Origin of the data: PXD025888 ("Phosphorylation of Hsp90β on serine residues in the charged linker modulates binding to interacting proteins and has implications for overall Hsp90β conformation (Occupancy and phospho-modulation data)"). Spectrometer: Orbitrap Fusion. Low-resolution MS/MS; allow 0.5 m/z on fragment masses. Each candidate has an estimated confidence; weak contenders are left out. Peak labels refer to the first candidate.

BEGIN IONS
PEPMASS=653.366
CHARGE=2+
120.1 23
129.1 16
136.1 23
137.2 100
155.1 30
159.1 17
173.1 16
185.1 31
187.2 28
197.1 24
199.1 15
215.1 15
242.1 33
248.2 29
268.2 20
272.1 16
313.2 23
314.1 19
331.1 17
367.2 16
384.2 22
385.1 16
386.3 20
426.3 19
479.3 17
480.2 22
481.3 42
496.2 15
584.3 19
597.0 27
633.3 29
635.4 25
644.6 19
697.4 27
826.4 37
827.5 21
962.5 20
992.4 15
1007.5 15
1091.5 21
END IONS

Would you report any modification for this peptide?
Yes, list a heavy SILAC label on K4 and a heavy SILAC label on K12.

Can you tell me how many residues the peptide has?
12 residues long.

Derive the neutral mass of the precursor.
Computed: 1304.717 Da. Method: (m/z − 1.00728) × 2.

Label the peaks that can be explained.
y1 at 155.1; y2 at 242.1; y3 at 313.2; y4 at 384.2; y6 at 584.3; y7 at 697.4; y8 at 826.4; y9 at 962.5; y10 at 1091.5; y11++ at 597.0; b2 at 215.1; b4 at 480.2; y1-H2O at 137.2; y4-NH3 at 367.2; y5-NH3 at 496.2; b2-H2O at 197.1; a2 at 187.2; prec-H2O++ at 644.6; y8 iso1 at 827.5

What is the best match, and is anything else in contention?
LTEK[Label:13C(6)15N(2)]ELAEAASK[Label:13C(6)15N(2)]
Confidence: 99%

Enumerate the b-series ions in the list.
b2 and b4.